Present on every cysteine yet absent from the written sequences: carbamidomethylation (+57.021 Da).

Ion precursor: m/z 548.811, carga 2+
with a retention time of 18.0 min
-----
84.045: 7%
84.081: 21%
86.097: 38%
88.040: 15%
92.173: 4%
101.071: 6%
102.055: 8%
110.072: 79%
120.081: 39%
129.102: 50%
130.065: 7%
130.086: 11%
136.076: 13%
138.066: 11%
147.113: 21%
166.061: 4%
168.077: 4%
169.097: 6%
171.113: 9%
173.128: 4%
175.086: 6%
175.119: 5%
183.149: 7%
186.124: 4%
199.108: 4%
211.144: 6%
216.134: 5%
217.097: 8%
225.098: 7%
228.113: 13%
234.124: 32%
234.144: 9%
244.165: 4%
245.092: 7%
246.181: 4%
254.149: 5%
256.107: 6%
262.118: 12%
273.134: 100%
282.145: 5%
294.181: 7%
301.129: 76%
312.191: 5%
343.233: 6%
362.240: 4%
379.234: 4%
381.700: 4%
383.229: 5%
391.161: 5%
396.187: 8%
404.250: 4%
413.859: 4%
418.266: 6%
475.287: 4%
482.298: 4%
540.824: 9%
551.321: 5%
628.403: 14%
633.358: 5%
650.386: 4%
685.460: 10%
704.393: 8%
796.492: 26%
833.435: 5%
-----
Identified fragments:
y1+ +K 147.11
y2+ +V 246.18
y4+ +TA 418.27
y6+ +PL 628.40
y8+ +PA 796.49
b2+ +HY 301.13
y1-H2O+ 129.10
y1-NH3+ 130.09
b7-H2O++ 381.70
b8-H2O+ 833.44
a2+ 273.13
int(PA) 169.10
int(AV) 171.11
int(PL-CO) 183.15
int(PL) 211.14
int(PLT-H2O) 294.18
int(PLT) 312.19
int(PAPL) 379.23
int(APLT) 383.23
int(PLTAV) 482.30
int(PAPLTA) 551.32
imm K-NH3 84.08
imm L/I 86.10
imm H 110.07
imm Y 136.08
Ranked matches: {"HYPAPLTAVK": 0.99}
Modifications: none
Elemental formula: C52H81N13O13
Bonds covered: 5 of 9
From protein: Fatty acid oxidation complex subunit alpha (fadB, B6EGU2)
Protein's organism: Aliivibrio salmonicida
Neutral mass: 1095.607 Da
Order not shown by the fragments: H1-Y2, P3-A4, P5-L6, T7-A8
Likely interfering peptide: NFEAGTAGISK, charge 2, m/z 547.78; its peaks: y2+ 234.14, b2+ 262.12, b3+ 391.16, y4+ 404.25, y5+ 475.29, y7+ 633.36, y8+ 704.39

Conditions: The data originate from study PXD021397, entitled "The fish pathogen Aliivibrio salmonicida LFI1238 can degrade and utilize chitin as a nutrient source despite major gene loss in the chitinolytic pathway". The sample derives from Aliivibrio salmonicida LFI1238. Sample conditions: strain: LFI1238; medium: minimal medium with 1% beta-chitin as sole carbon source; time: mid-exponential phase. Digested with trypsin. The instrument was Q Exactive, and the fragmentation method was HCD.